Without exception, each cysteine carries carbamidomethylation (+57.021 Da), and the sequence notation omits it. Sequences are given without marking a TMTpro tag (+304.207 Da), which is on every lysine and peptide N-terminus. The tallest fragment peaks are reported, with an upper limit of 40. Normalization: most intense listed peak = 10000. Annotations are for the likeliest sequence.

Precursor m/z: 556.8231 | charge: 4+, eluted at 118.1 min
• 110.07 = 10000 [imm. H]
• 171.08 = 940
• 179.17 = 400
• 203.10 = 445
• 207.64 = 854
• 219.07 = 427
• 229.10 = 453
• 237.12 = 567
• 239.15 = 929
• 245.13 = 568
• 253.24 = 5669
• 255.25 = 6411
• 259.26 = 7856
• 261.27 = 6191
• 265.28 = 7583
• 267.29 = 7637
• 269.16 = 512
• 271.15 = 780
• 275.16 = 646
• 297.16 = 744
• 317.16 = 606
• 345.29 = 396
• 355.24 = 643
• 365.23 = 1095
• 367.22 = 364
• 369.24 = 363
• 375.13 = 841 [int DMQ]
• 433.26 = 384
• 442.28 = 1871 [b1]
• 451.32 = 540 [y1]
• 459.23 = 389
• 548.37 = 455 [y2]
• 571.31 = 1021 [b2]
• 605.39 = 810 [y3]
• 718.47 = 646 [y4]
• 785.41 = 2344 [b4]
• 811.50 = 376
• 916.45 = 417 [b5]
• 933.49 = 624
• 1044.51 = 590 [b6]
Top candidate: HEVDMQVLHLLGPK
Conf.: very high
Alternative assignments: none close
PTMs: only the fixed ones | Chemical formula: C88[13C]14H168N22[15N]4O26S | Cleavages seen: 9 of 13

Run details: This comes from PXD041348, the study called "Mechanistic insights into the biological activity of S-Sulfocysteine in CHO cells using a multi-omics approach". Species sampled: Cricetulus griseus. Sample conditions: run type: fraction series; strain: CHO-K1 GS; material: cells; extract: tryptic peptides, high pH reversed-phase fraction; fraction: fraction 4. Protein cleavage by trypsin. Instrument = timsTOF Pro.